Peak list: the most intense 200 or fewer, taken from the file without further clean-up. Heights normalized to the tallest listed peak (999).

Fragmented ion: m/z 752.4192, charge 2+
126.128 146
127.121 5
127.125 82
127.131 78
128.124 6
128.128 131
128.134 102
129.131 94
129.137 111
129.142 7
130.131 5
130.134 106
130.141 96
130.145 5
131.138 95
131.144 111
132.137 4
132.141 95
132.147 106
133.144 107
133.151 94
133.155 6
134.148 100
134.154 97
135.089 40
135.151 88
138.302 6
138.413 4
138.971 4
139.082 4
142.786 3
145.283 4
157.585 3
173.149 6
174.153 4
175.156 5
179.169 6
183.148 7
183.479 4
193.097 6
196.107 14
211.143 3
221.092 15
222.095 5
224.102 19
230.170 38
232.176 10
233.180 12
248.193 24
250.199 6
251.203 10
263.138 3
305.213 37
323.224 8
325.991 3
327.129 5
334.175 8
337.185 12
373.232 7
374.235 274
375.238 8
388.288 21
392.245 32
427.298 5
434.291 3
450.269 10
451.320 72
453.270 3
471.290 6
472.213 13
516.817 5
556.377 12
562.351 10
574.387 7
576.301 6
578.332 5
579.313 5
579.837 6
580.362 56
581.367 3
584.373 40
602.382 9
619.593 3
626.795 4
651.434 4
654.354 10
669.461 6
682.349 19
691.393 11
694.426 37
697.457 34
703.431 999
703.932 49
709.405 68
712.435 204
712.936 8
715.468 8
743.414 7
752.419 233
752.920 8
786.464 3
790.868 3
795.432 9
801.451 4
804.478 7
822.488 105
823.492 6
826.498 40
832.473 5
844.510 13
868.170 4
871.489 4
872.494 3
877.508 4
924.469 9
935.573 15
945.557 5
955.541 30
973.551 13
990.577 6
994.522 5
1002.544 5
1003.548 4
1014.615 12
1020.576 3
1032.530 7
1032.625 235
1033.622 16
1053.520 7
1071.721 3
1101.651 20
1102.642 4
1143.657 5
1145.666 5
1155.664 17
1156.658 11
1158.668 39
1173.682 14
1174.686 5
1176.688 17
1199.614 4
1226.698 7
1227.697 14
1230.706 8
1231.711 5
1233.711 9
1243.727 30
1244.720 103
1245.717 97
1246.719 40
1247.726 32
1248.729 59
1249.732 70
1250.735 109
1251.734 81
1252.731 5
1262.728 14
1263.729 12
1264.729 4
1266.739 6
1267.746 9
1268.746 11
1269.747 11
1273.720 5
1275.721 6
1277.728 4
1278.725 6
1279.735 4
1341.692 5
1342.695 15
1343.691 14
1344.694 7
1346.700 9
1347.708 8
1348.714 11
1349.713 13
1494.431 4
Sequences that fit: {"[+304.2071]-S[+79.9663]PILEEK[+304.2071]": "firm"}
Mods: a TMTpro tag on the N-terminus, phosphorylation on S1 and a TMTpro tag on K7
Theoretical neutral mass: 1502.8243 Da
Error: -0.3 ppm
Explained intensity: 66%
From protein: Nucleosome-remodeling factor subunit BPTF (BPTF, Q12830)
Taxon: Homo sapiens
Observed mass: 1502.824 Da
Stretches of unproven order: none
Assigned peaks:
ion	m/z
y_1	451.32
y_2	580.36
y_3	709.41
y_4	822.49
y_5	935.57
y_6	1032.63
y_6²⁺	516.82
b_1	472.21
b_3	682.35
b_4	795.43
b_5	924.47
b_6	1053.52
y_1-NH3	434.29
y_2-H2O	562.35
y_3-H2O	691.39
y_4-H2O	804.48
y_6-H2O	1014.62
b_2-H3PO4	471.29
b_3-H3PO4	584.37
b_4-H3PO4	697.46
b_5-H3PO4	826.50
b_6-H3PO4	955.54
a_3	654.35
precursor-H3PO4²⁺	703.43
precursor-H2O²⁺	743.41
precursor²⁺	752.42
internal PI-CO	183.15
internal PI	211.14
internal PILE	453.27
whole tag	305.21
reporter ion	126.13
reporter ion	127.12
reporter ion	127.13
reporter ion	127.13
reporter ion	128.12
reporter ion	128.13
reporter ion	128.13
reporter ion	129.13
reporter ion	129.14
reporter ion	129.14
reporter ion	130.13
reporter ion	130.13
reporter ion	130.14
reporter ion	130.15
reporter ion	131.14
reporter ion	131.14
reporter ion	132.14
reporter ion	132.14
reporter ion	132.15
reporter ion	133.14
reporter ion	133.15
reporter ion	133.16
reporter ion	134.15
reporter ion	134.15
reporter ion	135.15
y_2 iso1	581.37
precursor-H3PO4²⁺ iso1	703.93
precursor²⁺ iso1	752.92
y_4 iso1	823.49
y_6 iso1	1033.62

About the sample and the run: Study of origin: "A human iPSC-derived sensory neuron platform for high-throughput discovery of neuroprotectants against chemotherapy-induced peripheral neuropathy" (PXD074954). Species of origin: Homo sapiens. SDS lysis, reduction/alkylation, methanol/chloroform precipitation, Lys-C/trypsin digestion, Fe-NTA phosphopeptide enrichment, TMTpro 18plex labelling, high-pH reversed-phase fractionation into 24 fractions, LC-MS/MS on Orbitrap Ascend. Experimental condition: run type: fraction series; extract: Fe-NTA phosphopeptide enrichment; fraction: 14. The digestion used trypsin. Recorded with HCD fragmentation (instrument: Orbitrap Ascend).